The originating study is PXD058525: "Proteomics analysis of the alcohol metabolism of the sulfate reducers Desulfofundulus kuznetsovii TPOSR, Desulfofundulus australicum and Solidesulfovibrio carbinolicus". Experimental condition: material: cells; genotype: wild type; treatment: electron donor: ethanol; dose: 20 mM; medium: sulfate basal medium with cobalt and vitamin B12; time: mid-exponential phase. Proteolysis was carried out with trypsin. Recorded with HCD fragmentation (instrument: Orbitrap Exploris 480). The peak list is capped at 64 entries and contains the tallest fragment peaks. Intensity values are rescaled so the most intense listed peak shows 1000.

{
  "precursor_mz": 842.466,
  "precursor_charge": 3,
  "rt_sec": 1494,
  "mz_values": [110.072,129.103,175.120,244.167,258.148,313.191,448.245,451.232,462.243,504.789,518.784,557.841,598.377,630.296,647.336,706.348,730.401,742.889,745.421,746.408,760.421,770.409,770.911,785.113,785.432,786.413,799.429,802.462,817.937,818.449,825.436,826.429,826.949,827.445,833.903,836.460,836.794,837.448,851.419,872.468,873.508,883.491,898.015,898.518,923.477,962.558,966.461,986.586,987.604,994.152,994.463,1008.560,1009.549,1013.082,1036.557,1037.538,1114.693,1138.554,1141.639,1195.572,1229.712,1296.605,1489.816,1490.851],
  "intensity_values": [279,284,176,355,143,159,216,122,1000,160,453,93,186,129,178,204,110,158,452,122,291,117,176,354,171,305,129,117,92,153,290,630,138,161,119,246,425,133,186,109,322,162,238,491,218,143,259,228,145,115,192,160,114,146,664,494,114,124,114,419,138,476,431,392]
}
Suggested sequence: RTATGEIGHLPYDKLIIATGSSPK [probable]
Chemical formula: C112H185N31O35 | Calculated mass: 2524.3649 Da | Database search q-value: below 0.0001 | Residues whose order the peaks leave open: R1-G8, P11-Y12, A18-S22, P23-K24
Assignments:
- b9 2+, 462.243
- b10, 1036.557
- b10 2+, 518.784
- y14 2+, 745.421
- y14, 1489.816
- prec-NH3 3+, 836.794
- y2, 244.167
- y9, 873.508
- b8, 786.413
- y8, 760.421
- y1-H2O, 129.103
- imm. H, 110.072
- prec-H2O 3+, 836.460
- y10, 986.586
- b9, 923.477
- b13 2+, 706.348
- y7, 647.336
- b14 2+ M+1, 770.911
- b16 2+, 883.491
- b15 2+ M+1, 827.445
- a10, 1008.560
- y3-H2O, 313.191
- b15 2+, 826.949
- y12, 1229.712
- b14 2+, 770.409
- y11, 1114.693
- y11 2+, 557.841
- b15-H2O 2+, 817.937